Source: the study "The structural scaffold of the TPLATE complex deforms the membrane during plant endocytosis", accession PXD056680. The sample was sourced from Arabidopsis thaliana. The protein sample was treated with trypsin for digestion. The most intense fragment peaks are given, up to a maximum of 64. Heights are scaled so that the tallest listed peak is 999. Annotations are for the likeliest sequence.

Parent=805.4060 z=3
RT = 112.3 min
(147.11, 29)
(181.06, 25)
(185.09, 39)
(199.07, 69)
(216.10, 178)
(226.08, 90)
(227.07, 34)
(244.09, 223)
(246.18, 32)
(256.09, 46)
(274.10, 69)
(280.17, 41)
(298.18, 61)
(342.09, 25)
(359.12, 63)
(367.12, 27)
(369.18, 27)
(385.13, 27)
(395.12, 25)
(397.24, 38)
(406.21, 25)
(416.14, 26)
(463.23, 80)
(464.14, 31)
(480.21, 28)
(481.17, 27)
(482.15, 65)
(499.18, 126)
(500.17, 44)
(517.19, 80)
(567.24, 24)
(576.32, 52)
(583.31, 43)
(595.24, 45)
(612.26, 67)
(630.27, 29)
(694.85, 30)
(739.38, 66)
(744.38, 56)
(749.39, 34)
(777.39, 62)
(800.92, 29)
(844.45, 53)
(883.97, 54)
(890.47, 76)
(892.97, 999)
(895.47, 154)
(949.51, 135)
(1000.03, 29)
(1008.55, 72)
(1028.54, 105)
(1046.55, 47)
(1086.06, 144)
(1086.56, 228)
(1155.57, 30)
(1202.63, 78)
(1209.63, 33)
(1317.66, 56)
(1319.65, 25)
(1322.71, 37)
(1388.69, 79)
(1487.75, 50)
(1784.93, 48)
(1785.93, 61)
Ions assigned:
y16^2 892.97
y20^2 iso1 1086.56
b2 244.09
a2 216.10
y8 895.47
y20^2 1086.06
y17^2 949.51
b5-H2O 499.18
y19^2 1028.54
b2-H2O 226.08
b5 517.19
y4 463.23
y12 1388.69
y10 1202.63
y9 1008.55
internal DGT 274.10
b6-H2O 612.26
y6 739.38
b3 359.12
y16 iso1 1785.93
internal IPS 298.18
y11 1317.66
y13^2 744.38
y16-H2O^2 883.97
y15^2 844.45
y5 576.32
y16 1784.93
internal DGT-H2O 256.09
internal PSIVAD 583.31
internal IPS-H2O 280.17
internal PS 185.09
internal PSIV 397.24
b2-NH3 227.07
y2 246.18
y12^2 694.85
y1 147.11
y14^2 800.92
b6 630.27
y18^2 1000.03
b4 416.14
y3 406.21
b3-NH3 342.09
Possible peptides:
1. NEDGTIPSIVADH[Carbamidomethyl]IGVYLGC[Carbamidomethyl]VK: probable
PTMs: carbamidomethylation on H13 and carbamidomethylation on C20; Chemical formula: C105H168N28O35S; Theoretical neutral mass: 2413.1948 Da; Cleavages seen: 19 of 21; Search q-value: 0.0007